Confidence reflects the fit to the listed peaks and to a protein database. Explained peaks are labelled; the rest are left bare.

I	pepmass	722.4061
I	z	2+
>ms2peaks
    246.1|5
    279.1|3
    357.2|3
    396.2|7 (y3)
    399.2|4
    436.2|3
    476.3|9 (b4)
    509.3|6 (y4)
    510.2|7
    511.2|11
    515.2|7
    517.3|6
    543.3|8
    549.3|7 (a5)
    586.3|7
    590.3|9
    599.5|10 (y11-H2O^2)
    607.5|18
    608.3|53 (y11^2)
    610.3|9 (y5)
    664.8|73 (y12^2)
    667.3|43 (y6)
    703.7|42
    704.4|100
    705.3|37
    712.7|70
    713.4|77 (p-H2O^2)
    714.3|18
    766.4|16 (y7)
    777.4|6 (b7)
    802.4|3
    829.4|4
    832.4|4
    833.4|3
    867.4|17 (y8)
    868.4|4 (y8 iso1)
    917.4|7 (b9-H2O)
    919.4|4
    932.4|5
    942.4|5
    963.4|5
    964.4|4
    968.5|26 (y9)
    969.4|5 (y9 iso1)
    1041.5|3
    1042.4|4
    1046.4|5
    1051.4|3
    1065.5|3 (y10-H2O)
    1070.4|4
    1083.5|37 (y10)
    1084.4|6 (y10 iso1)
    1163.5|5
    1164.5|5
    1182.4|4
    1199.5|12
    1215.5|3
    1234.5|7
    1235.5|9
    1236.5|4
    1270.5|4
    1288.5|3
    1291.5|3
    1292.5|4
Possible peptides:
1. DIK[Label:2H(4)]DTTVGTLSQR[Label:13C(6)], 99%
PTMs: a SILAC label on K3 and a heavy SILAC label on R13 | Elemental formula: C53[13C]6H100[2H]4N18O23 | Calculated monoisotopic mass: 1442.7974 Da | Mass error: +0.2 ppm | Intensity explained: 47% | Bonds covered: 10 of 12 | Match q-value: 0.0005

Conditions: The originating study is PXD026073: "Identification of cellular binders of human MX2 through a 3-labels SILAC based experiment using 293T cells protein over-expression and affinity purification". The sample was sourced from Homo sapiens. The sample: strain: 293T; material: cell lysate; extract: streptavidin affinity purification. Digestion was done with trypsin. Data were collected on LTQ Orbitrap Velos. MS2 resolution: low (0.5 m/z tolerance).